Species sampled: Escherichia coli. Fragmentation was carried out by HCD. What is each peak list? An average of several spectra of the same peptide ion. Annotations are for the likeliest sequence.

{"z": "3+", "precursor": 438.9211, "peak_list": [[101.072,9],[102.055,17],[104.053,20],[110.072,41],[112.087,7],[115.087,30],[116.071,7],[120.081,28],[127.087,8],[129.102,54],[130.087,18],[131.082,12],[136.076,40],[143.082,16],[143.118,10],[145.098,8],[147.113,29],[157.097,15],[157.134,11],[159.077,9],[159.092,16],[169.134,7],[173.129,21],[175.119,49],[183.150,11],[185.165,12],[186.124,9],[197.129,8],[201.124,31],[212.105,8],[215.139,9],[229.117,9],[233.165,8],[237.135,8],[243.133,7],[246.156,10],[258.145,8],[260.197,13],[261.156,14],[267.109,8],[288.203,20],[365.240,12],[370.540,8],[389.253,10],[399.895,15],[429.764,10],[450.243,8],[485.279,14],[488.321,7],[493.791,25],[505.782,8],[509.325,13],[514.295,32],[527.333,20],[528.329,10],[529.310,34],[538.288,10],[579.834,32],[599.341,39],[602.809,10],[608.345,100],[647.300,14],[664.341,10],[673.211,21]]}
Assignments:
| m/z | ion |
|---|---|
| 175.12 | y1 |
| 365.24 | y6++ |
| 429.76 | y7++ |
| 493.79 | y8++ |
| 529.31 | y9++ |
| 579.83 | y10++ |
| 608.35 | y11++ |
| 157.10 | b2 |
| 258.15 | b3 |
| 528.33 | y4-NH3 |
| 485.28 | y8-NH3++ |
| 129.10 | a2 |
| 101.07 | Q immonium |
| 102.06 | E immonium |
| 112.09 | R-NH3 immonium |
Proposed peptides:
1) VGTAQELATLRR	confident
PTMs: none; Elemental formula: C55H99N19O18; Matched intensity: 35%; Cleavages seen: 7 of 11; Organism: Escherichia coli; Order taken from the database: L7-R11